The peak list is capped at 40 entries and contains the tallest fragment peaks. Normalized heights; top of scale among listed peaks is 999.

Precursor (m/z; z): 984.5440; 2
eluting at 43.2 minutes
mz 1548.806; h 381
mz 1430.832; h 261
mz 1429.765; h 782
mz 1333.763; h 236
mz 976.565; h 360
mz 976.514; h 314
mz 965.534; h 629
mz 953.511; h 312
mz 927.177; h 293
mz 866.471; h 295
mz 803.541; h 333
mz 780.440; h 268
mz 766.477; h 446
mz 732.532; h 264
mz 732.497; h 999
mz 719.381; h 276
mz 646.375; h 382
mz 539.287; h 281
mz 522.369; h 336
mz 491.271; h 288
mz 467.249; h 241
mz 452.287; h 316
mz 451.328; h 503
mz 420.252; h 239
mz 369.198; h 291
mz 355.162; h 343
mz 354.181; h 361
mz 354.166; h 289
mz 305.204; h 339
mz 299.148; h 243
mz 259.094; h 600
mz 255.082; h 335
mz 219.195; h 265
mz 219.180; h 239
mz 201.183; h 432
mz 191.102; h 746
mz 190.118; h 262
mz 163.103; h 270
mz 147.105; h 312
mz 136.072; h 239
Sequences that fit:
  (+304.21)-FATEVAGVQDLGMLGR (60%)
Measured neutral mass: 1967.073 Da
Peak identities: b1 = 452.287 | y6 = 646.375

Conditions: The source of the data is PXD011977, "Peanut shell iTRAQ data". Source organism: Arachis hypogaea. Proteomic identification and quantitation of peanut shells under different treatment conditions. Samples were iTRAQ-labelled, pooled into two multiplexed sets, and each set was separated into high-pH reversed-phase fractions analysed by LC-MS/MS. Digestion protease: trypsin. Acquisition instrument: TripleTOF 5600.